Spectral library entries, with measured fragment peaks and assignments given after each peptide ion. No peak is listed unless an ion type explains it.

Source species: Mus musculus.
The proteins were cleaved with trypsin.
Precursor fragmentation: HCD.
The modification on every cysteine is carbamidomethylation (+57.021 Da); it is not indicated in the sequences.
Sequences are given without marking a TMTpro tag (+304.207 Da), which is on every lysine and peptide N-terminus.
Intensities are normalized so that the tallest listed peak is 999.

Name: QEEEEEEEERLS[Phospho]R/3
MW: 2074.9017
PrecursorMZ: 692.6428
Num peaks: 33
112.087 14 imm R-NH3
175.119 20 y1
231.098 14 int EE-CO
241.082 44 int EE-H2O
244.141 25 y2-H3PO4
257.167 50 y4-H3PO4++
259.093 41 int EE
305.215 16 intact tag
321.689 63 y5-H3PO4++
357.225 55 y3-H3PO4
386.210 40 y6-H3PO4++
433.274 72 b1
450.731 54 y7-H3PO4++
513.327 25 y4-H3PO4
515.253 56 y8-H3PO4++
562.317 85 b2
579.774 47 y9-H3PO4++
642.370 29 y5-H3PO4
644.296 42 y10-H3PO4++
659.984 999 precursor-H3PO4+++
708.817 48 y11-H3PO4++
771.414 27 y6-H3PO4
773.339 26 y12-H3PO4++
792.408 14 a4
811.363 17 b10++
820.403 84 b4
900.456 21 y7-H3PO4
949.445 59 b5
1029.499 18 y8-H3PO4
1078.488 32 b6
1207.531 14 b7
1287.584 14 y10-H3PO4
1336.574 14 b8
Probability correct: 99%

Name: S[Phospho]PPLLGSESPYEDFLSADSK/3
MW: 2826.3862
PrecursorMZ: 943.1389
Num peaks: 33
120.081 193 imm F
136.076 139 imm Y
233.129 385 int PY-CO
261.124 269 int PY
305.215 221 intact tag
390.167 293 int PYE
408.141 101 int YED
451.321 577 y1
471.290 72 b2-H3PO4
472.214 180 b1
505.194 756 int PYED
538.353 766 y2
652.263 86 int PYEDF
653.381 675 y3
681.427 356 b4-H3PO4
724.418 489 y4
779.404 386 b4
793.440 109 y5-H2O
794.512 376 b5-H3PO4
811.450 999 y5
851.533 157 b6-H3PO4
892.489 293 b5
924.534 324 y6
938.565 88 b7-H3PO4
949.510 119 b6
1067.608 216 b8-H3PO4
1071.603 100 y7
1147.574 76 b8-H2O
1154.640 323 b9-H3PO4
1165.586 120 b8
1186.631 75 y8
1234.607 302 b9-H2O
1252.618 149 b9
Probability correct: 99%